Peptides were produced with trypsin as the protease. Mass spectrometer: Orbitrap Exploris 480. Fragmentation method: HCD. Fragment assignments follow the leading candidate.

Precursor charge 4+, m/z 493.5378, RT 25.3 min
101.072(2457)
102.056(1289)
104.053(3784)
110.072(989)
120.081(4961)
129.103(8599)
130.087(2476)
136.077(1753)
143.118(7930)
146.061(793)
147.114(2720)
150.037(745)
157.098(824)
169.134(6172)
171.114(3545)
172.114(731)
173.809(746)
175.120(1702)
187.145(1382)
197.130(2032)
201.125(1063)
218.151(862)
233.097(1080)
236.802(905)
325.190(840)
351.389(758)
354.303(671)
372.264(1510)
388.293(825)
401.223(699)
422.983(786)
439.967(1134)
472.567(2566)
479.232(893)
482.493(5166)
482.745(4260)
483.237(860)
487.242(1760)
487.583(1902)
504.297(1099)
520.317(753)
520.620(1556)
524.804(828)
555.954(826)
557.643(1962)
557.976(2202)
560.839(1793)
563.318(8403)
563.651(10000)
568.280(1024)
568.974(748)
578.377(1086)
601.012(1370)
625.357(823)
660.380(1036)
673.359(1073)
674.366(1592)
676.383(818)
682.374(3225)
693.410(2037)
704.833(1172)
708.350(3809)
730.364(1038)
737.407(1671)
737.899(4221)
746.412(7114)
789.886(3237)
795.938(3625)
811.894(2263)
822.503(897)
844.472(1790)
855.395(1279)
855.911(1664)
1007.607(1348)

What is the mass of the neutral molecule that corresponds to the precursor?
(m/z − 1.00728) × 4 = 1970.122 Da.

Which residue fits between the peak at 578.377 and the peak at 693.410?
A residue mass of 115.027, that of aspartate (D), matches the observed gap of 115.033.

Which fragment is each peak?
101.072  immonium Q
102.056  immonium E
120.081  immonium F
129.103  y1-H2O
130.087  y1-NH3
143.118  a2
147.114  y1
171.114  b2
325.190  int. PVQ
504.297  y7^2
560.839  y8^2
563.318  y13^3
563.651  y13^3 13C
568.280  int. PVQNE
578.377  y4
601.012  y14^3
625.357  y9^2
676.383  y5-NH3
682.374  y10^2
693.410  y5
737.407  y11-H2O^2
737.899  y11-NH3^2
746.412  y11^2
795.938  y12^2
844.472  y13^2

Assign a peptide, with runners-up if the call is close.
1. GLLPVQNELWKDKFRK [confident, 99%]

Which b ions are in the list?
b2.

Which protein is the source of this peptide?
CobQ/CobB/MinD/ParA nucleotide binding domain protein (DEACI_4121, A0A8S0W5M2), residues 249 to 264.

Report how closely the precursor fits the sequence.
That is an error of +6.0 ppm, since the calculated m/z is 493.5348.